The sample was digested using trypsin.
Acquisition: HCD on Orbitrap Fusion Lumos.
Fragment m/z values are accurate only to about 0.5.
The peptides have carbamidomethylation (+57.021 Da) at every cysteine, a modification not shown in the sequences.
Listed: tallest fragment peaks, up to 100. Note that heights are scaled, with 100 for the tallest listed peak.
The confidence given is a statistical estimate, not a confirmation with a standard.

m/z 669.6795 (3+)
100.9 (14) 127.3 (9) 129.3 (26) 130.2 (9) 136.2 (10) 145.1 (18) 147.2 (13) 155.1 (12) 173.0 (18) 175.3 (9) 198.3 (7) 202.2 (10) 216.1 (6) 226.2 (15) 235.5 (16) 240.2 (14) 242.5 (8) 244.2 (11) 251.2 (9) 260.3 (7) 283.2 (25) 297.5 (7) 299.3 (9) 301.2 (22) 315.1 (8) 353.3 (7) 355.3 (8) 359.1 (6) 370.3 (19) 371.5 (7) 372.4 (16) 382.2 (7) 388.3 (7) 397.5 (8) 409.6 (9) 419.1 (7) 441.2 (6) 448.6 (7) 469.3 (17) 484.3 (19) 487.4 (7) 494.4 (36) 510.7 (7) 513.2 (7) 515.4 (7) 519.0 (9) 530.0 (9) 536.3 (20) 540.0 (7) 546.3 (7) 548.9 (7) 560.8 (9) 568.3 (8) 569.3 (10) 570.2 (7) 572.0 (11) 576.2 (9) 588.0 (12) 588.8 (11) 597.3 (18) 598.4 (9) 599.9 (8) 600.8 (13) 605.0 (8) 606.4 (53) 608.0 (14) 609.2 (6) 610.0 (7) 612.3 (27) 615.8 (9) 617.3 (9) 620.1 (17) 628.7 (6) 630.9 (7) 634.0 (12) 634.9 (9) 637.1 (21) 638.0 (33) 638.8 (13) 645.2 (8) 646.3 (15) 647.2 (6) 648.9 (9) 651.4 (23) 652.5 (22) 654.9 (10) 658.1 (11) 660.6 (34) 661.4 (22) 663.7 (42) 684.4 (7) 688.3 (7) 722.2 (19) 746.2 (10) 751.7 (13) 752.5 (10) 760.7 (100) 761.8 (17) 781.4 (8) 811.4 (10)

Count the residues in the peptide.
Residue count: 18.

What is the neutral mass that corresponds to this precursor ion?
2006.017 Da = 3 × (m/z − 1.00728).

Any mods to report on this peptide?
No reportable modification.

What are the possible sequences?
ATQSVPKEEISDNNPHLK, 98%

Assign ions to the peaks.
| m/z | ion |
|---|---|
| 760.7 | y13 2+ |
| 663.7 | precursor-H2O 3+ |
| 494.4 | y4 |
| 301.2 | b3 |
| 722.2 | y6 |
| 173.0 | b2 |
| 145.1 | a2 |
| 147.2 | y1 |
| 155.1 | b2-H2O |
| 388.3 | b4 |
| 260.3 | y2 |
| 487.4 | b5 |

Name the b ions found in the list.
b2, b3, b4 and b5.

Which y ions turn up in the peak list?
y1, y2, y4, y6 and y13.